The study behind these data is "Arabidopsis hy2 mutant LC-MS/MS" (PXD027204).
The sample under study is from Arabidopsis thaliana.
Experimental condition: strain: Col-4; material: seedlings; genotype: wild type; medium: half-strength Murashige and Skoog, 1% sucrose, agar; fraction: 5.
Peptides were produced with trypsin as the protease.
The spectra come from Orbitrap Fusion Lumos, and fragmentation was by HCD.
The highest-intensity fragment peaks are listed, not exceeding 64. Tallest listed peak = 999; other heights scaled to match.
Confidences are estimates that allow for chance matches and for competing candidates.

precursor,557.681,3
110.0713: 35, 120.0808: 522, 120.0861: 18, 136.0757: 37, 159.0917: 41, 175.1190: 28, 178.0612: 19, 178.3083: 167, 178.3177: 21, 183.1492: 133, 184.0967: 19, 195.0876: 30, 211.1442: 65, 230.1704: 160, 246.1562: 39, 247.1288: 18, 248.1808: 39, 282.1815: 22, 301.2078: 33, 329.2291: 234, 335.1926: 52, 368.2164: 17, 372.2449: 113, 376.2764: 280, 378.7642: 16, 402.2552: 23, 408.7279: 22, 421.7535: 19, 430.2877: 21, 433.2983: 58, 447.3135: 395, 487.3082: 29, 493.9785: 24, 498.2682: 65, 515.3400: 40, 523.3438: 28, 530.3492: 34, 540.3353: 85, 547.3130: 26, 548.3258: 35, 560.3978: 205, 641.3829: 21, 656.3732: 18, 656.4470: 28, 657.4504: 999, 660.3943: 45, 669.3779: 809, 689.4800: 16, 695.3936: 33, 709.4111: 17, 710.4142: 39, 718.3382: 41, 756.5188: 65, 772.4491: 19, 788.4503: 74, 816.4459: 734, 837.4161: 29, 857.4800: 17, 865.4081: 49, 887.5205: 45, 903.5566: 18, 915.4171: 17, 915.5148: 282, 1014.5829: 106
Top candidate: [TMT6plex]-AAPAEFVVPLAK[TMT6plex] (confidence 0.99)
PTMs: a TMT 6/10/11-plex tag on the N-terminus and a TMT 6/10/11-plex tag on K12; Theoretical neutral mass: 1670.0173 Da; Bond coverage: 10 of 11; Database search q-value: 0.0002; Observed mass: 1670.021 Da; Order taken from the database: P3-A4
Identified fragments: 120.0808 = immonium F, 183.1492 = PL-CO internal, 211.1442 = PL internal, 230.1704 = whole tag, 282.1815 = PLA internal, 301.2078 = b1, 329.2291 = y4²⁺, 372.2449 = b2, 376.2764 = y1, 378.7642 = y5²⁺, 430.2877 = y2-NH3, 447.3135 = y2, 540.3353 = b4, 560.3978 = y3, 641.3829 = a5, 657.4504 = y4, 669.3779 = b5, 756.5188 = y5, 788.4503 = a6, 816.4459 = b6, 887.5205 = a7, 915.5148 = b7, 1014.5829 = b8